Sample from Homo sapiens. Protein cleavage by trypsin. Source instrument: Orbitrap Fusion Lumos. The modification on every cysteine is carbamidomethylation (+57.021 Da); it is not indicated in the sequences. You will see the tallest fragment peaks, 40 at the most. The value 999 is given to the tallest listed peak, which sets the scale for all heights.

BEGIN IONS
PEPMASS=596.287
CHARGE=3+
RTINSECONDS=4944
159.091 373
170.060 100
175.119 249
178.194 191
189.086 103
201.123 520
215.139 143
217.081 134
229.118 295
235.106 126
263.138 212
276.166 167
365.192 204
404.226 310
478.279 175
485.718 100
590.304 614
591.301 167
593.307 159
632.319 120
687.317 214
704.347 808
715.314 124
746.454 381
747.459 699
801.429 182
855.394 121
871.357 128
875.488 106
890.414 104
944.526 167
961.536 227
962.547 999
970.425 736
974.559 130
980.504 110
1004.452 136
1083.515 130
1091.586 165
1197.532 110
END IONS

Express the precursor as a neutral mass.
Mass (neutral) 1785.839 Da, computed as (m/z − 1.00728) × 3.

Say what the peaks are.
159.09 = imm W, 175.12 = y1, 201.12 = int. ID-CO, 229.12 = int. ID, 276.17 = y2, 365.19 = b4, 404.23 = y3, 478.28 = b5, 485.72 = b9²⁺, 590.30 = y4, 593.31 = b6, 687.32 = y5-NH3, 704.35 = y5, 855.39 = b8, 970.43 = b9, 1083.52 = b10, 1197.53 = b11

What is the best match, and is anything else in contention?
VAGHIDFDDLNWQTR (confidence 99%)

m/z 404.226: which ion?
The identity of the m/z 404.226 peak is y3: the last 3 residues (QTR), charge 1+.